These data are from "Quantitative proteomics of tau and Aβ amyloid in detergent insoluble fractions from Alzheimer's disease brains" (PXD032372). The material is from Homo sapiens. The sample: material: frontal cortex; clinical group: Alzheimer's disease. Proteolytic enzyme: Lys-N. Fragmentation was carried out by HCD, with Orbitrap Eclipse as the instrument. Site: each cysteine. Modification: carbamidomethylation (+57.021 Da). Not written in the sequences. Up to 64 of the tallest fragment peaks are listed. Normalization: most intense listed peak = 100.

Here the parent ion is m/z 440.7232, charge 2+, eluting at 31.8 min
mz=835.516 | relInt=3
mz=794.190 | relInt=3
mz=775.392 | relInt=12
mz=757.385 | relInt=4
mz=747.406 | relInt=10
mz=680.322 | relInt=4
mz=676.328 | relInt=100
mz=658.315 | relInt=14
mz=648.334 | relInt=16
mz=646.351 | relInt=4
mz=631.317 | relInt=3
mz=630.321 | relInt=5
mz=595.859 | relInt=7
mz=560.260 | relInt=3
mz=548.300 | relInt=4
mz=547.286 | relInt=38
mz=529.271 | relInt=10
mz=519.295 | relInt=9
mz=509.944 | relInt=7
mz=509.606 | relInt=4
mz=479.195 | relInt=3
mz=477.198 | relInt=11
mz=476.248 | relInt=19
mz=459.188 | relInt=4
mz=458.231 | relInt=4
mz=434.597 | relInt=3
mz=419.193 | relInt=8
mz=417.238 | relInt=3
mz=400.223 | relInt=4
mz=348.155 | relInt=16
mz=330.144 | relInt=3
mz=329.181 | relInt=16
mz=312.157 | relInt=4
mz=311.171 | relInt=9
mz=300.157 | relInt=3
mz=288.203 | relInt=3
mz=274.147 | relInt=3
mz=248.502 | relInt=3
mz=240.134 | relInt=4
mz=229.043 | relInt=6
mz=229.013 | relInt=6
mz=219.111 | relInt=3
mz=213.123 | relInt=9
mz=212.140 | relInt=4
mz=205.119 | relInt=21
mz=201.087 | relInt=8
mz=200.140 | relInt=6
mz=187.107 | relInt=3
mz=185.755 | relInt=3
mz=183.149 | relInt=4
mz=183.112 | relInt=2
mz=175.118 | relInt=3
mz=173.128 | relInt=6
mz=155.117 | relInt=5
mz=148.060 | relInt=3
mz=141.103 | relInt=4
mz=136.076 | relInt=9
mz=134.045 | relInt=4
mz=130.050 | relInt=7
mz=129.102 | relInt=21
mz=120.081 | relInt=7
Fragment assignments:
mz,ion
205.12,y2
200.14,b2
329.18,b3
476.25,b4
547.29,b5
274.15,b5++
676.33,b6
775.39,b7
187.11,y2-H2O
183.11,b2-NH3
311.17,b3-H2O
312.16,b3-NH3
529.27,b5-H2O
658.32,b6-H2O
757.39,b7-H2O
648.33,a6
747.41,a7
201.09,int AE
219.11,int FA
300.16,int AEV
330.14,int AEF-H2O
348.16,int AEF
419.19,int AEFA
477.20,int EFAE
120.08,immonium F
Match: KAEFAEVS
ID confidence: 99%
Other possibilities: none
Mods: none
Precursor mass error: -2.2 ppm
Cleavages seen: 6 of 7
Species: Homo sapiens
Precursor neutral mass: 879.432 Da
Order not fixed by the main ion series: K1-A2